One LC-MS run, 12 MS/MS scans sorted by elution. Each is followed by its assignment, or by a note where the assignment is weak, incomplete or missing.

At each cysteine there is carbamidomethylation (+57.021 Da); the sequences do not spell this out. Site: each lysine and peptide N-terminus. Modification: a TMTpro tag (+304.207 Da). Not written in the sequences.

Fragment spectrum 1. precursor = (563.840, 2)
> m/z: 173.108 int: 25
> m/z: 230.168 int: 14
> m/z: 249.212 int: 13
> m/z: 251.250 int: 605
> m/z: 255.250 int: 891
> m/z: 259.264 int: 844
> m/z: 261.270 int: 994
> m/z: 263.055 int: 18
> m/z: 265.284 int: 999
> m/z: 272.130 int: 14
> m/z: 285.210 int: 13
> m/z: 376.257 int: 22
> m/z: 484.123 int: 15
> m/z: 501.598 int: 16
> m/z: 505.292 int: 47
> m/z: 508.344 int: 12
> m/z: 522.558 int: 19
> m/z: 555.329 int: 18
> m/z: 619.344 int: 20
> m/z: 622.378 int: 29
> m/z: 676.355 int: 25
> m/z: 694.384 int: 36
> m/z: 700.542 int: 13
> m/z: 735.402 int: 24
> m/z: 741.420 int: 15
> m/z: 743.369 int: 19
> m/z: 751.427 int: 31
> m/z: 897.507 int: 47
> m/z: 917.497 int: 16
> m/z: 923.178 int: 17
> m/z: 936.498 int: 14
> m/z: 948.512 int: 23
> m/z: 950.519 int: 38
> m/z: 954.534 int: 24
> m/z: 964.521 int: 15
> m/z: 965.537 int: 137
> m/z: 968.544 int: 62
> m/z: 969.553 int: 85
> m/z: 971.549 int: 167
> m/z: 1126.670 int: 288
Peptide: none found

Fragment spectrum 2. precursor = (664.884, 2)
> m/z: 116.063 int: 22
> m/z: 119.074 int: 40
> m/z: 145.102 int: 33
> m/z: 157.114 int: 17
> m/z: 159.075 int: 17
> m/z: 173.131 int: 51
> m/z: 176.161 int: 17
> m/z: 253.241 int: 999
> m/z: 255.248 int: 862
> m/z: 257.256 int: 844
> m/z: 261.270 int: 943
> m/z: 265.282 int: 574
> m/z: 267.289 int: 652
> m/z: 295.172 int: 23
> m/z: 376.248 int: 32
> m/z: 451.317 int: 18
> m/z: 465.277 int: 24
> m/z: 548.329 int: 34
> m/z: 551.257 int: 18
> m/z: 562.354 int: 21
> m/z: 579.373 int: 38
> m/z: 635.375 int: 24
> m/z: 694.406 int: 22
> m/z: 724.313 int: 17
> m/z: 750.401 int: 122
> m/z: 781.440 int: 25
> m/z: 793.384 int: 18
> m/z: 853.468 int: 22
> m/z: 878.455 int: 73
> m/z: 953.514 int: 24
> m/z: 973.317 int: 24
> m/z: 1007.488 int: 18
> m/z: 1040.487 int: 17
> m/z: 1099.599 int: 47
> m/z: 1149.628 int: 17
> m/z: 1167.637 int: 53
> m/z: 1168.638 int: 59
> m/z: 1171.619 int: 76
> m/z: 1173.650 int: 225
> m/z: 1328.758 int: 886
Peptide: ATASDQK
Est. probability: 90%
Modifications: only the fixed ones
Formula: C44[13C]14H99N11[15N]4O19
Annotated peaks: 376.25 -> b1, 451.32 -> y1, 548.33 -> b3, 562.35 -> y2-NH3, 579.37 -> y2, 635.38 -> b4, 694.41 -> y3, 750.40 -> b5, 781.44 -> y4, 878.46 -> b6, 953.51 -> y6, 1328.76 -> prec

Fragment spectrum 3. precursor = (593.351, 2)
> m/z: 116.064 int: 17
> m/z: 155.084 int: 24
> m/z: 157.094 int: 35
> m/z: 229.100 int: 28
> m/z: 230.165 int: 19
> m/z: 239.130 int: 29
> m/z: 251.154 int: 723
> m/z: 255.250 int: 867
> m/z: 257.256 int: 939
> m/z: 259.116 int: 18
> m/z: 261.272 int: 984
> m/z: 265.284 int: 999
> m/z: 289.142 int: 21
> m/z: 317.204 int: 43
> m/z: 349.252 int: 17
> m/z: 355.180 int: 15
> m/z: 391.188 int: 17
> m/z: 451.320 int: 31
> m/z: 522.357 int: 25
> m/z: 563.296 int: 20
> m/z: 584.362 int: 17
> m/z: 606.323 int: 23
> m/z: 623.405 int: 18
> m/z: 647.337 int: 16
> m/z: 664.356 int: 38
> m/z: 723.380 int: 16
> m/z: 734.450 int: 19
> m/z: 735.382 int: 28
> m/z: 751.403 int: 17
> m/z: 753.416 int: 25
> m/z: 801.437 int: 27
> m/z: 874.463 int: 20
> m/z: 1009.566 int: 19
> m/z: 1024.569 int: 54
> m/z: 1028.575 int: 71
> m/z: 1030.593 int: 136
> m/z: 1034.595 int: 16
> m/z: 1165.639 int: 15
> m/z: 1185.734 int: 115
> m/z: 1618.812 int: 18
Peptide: no reliable match

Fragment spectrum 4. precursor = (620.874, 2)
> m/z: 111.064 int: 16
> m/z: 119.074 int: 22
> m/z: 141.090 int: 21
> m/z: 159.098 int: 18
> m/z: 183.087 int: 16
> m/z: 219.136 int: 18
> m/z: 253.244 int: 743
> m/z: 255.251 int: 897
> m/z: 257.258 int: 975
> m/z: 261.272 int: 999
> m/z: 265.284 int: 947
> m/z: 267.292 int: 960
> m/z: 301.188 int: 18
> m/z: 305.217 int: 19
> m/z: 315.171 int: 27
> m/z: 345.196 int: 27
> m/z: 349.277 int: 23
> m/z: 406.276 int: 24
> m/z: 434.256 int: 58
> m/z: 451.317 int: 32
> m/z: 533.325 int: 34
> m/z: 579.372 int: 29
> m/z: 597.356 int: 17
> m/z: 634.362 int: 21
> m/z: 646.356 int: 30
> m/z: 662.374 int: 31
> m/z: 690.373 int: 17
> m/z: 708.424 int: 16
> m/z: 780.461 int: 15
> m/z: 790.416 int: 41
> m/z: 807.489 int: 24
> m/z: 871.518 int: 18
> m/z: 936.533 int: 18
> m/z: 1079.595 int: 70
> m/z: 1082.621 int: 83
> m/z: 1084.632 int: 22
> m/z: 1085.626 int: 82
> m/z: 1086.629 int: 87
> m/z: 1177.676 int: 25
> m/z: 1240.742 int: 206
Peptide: not identified

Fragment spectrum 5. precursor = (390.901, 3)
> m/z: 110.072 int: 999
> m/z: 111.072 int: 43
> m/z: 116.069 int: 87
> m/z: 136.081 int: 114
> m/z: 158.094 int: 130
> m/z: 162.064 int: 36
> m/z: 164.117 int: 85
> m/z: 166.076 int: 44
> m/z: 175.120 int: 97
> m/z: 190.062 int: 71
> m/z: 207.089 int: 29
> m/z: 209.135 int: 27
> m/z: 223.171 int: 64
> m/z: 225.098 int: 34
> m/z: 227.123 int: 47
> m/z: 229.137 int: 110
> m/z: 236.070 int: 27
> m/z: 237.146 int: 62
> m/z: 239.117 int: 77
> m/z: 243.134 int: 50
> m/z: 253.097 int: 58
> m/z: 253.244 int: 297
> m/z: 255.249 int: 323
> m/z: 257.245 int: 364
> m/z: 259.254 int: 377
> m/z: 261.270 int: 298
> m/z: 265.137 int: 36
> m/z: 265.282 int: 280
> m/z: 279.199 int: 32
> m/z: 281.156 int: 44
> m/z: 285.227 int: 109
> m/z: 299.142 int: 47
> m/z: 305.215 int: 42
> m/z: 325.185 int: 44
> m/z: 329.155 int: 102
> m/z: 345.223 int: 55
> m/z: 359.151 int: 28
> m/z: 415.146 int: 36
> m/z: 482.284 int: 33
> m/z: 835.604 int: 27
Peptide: IGVDHVAR
Est. probability: 90%
Modifications: only the fixed ones
Formula: C45[13C]7H88N14[15N]2O14
Annotated peaks: 110.07 -> immonium H, 158.09 -> y1-NH3, 175.12 -> y1, 305.22 -> tag ion, 345.22 -> y3, 482.28 -> y4

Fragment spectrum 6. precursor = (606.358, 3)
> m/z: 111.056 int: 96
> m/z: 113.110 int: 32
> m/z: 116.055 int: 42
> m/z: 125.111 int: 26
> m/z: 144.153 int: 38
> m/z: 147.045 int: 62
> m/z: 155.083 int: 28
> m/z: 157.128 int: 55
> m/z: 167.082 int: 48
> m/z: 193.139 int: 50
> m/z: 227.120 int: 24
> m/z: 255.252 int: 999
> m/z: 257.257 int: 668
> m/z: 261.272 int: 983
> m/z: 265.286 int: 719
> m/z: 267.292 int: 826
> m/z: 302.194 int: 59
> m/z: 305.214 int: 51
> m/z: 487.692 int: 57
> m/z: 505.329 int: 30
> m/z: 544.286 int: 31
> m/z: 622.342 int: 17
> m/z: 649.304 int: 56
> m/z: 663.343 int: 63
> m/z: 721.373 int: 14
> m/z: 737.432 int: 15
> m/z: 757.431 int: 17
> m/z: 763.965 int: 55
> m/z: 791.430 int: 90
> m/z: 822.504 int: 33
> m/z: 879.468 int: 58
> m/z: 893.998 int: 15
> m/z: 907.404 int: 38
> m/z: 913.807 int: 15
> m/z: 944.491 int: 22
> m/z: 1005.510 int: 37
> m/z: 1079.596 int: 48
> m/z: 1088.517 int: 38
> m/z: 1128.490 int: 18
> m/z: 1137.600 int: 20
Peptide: no peptide assigned

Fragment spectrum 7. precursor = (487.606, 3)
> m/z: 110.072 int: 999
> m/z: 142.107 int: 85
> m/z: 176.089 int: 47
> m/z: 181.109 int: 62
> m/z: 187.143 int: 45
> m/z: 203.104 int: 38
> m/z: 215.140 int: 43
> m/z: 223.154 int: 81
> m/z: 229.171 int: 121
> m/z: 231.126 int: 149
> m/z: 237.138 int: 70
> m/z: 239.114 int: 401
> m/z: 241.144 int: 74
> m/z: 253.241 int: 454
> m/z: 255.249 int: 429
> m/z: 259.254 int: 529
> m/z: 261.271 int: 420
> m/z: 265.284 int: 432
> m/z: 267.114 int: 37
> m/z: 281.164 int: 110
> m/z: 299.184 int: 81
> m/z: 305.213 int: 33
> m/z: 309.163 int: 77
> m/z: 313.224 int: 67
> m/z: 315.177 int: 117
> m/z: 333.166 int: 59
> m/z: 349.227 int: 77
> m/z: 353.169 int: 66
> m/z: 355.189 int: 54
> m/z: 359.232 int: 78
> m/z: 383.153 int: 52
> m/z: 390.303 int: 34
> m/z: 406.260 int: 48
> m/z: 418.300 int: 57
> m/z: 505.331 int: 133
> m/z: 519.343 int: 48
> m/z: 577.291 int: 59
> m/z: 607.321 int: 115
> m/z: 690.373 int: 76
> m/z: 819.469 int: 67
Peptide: LSHELAETTR
Est. probability: 35%
Annotated peaks: 110.07 -> immonium H, 305.21 -> tag ion, 390.30 -> a1, 418.30 -> b1, 505.33 -> b2, 577.29 -> y5, 690.37 -> y6

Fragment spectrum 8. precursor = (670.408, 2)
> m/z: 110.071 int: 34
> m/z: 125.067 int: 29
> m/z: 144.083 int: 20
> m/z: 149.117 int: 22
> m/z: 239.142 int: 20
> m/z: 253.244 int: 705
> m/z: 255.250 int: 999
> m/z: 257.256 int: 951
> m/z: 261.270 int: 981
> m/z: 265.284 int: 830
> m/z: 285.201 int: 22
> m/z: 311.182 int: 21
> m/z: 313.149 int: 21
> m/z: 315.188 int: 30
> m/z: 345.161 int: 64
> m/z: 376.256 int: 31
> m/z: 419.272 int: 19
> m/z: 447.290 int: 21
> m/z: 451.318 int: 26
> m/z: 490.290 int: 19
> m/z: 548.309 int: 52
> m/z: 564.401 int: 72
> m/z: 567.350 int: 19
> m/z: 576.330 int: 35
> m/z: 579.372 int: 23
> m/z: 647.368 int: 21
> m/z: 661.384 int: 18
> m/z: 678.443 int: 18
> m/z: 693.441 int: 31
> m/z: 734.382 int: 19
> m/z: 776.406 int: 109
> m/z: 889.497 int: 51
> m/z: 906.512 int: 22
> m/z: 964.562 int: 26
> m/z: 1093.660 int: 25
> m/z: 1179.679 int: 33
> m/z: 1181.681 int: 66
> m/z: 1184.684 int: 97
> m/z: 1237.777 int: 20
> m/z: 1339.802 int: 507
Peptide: AAEAELK
Est. probability: 70%
Annotated peaks: 376.26 -> b1, 447.29 -> b2, 451.32 -> y1, 564.40 -> y2, 576.33 -> b3, 647.37 -> b4, 693.44 -> y3, 776.41 -> b5, 889.50 -> b6, 964.56 -> y6, 1339.80 -> prec

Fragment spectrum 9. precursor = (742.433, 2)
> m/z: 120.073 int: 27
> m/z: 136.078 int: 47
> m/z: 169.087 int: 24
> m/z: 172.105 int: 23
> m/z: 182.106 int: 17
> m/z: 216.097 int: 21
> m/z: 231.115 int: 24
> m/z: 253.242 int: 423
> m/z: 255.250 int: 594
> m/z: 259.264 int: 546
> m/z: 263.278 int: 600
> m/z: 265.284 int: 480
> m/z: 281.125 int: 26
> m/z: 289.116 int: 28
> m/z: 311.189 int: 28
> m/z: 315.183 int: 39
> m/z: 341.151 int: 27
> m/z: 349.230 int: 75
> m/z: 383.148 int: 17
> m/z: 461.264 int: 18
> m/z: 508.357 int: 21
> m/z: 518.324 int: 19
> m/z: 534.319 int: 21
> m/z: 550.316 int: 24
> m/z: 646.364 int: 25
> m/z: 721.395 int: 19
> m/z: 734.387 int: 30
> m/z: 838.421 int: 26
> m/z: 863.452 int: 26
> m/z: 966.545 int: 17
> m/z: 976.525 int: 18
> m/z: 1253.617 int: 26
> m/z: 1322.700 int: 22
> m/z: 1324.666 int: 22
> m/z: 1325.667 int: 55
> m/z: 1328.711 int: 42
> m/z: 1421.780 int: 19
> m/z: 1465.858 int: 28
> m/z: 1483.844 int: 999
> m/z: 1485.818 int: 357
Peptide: NVSEELGK
Est. probability: 90%
Modifications: only the fixed ones
Formula: C52[13C]14H112N12[15N]4O21
Annotated peaks: 518.32 -> b2, 734.39 -> b4, 863.45 -> b5, 966.55 -> y6, 976.53 -> b6

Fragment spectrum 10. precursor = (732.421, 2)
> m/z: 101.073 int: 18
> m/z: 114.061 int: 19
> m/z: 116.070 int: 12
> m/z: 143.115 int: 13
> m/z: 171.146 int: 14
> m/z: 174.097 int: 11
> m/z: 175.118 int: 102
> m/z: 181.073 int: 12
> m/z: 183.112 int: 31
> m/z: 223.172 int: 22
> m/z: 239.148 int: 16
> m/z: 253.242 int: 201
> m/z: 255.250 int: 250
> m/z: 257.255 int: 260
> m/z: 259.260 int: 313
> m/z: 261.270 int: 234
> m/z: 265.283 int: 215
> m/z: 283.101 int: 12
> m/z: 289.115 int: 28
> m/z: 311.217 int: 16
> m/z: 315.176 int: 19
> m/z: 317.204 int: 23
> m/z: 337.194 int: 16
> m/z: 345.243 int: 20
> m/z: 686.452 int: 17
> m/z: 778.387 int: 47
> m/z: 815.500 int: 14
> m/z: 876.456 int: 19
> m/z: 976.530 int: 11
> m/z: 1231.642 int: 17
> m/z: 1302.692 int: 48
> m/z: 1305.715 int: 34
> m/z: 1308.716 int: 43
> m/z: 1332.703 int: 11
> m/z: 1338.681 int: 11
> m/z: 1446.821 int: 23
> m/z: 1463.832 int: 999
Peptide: SQEEVVSLLR
Est. probability: 90%
Modifications: only the fixed ones
Formula: C57[13C]7H111N15[15N]2O21
Annotated peaks: 175.12 -> y1, 686.45 -> y6, 778.39 -> b4, 815.50 -> y7, 976.53 -> b6, 1463.83 -> prec

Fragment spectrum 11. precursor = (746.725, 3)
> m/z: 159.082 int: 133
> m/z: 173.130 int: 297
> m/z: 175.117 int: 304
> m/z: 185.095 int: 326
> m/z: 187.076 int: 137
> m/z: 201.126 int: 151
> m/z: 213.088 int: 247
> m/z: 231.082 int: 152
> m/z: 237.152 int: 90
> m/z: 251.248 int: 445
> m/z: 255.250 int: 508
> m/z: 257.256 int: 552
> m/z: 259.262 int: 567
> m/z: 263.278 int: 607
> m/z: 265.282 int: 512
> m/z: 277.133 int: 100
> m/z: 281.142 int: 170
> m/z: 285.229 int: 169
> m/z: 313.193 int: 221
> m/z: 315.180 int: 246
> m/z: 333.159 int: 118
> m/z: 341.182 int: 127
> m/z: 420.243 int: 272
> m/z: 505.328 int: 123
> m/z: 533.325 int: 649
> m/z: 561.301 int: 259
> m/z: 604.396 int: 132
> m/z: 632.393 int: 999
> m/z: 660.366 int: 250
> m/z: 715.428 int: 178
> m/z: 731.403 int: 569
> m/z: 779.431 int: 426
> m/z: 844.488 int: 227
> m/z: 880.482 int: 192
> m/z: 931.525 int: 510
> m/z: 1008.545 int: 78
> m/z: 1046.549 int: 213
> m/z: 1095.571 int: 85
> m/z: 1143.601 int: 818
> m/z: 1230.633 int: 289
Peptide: not identified

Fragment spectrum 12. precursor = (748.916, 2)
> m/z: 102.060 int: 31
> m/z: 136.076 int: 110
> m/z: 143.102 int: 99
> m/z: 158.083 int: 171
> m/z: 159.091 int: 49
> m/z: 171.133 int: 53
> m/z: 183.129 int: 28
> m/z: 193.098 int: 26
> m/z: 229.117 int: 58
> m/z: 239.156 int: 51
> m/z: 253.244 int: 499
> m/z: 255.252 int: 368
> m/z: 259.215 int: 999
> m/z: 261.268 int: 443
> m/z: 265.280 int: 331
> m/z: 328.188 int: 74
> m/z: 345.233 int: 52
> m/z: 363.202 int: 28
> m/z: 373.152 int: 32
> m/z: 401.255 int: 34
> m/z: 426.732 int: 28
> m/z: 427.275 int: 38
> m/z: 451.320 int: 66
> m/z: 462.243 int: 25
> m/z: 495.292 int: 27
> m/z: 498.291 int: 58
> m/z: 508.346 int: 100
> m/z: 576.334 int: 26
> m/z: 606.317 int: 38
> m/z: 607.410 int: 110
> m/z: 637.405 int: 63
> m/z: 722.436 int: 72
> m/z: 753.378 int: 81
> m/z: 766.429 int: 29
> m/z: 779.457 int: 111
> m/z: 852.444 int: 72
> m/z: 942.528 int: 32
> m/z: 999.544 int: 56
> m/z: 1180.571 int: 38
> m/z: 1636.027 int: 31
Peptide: no peptide assigned

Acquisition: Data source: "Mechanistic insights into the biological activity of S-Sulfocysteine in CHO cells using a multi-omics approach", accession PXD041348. The origin of the sample is Cricetulus griseus. The sample: run type: fraction series; strain: CHO-K1 GS; material: cells; extract: tryptic peptides, high pH reversed-phase fraction; fraction: fraction 2. Enzyme used for proteolysis: trypsin. Spectra were acquired on timsTOF Pro.